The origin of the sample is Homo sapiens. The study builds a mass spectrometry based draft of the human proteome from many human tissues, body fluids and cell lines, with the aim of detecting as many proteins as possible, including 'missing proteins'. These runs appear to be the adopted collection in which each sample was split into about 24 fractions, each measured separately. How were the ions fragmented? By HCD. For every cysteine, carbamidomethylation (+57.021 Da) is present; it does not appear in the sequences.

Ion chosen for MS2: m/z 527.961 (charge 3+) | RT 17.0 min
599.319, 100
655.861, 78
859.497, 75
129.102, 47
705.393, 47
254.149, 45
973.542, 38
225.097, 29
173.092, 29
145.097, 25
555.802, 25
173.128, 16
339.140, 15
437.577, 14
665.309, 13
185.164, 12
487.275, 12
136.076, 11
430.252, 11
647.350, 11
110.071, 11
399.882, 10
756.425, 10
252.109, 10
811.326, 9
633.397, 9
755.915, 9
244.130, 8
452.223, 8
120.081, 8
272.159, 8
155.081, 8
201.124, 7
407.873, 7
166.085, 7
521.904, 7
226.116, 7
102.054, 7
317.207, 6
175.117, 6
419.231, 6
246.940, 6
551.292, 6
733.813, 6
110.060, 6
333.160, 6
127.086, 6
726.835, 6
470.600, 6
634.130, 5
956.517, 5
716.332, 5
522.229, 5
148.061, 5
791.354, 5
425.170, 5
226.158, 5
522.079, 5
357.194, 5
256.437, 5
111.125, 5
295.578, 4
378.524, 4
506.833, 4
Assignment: ATVISHNPETKKTR - 99%
PTMs: none; Backbone bonds with an ion: 9 of 13; From protein: Large ribosomal subunit protein uL2 (RPL8, P62917); Precursor neutral mass: 1580.861 Da; Order taken from the database: P8-E9, T10-T13
Annotation:
- y1, 175.117
- y5, 633.397
- y5++, 317.207
- y7, 859.497
- y7++, 430.252
- y8, 973.542
- y8++, 487.275
- y9++, 555.802
- y10++, 599.319
- y11++, 655.861
- y11+++, 437.577
- y12++, 705.393
- y12+++, 470.600
- y13++, 755.915
- b2, 173.092
- b3, 272.159
- y8-NH3, 956.517
- y11-NH3++, 647.350
- b2-H2O, 155.081
- b3-H2O, 254.149
- a2, 145.097
- TV-CO internal, 173.128
- TV internal, 201.124
- SH internal, 225.097
- HN internal, 252.109
- SHN internal, 339.140
- ISHN internal, 452.223
- E immonium, 102.054
- H immonium, 110.071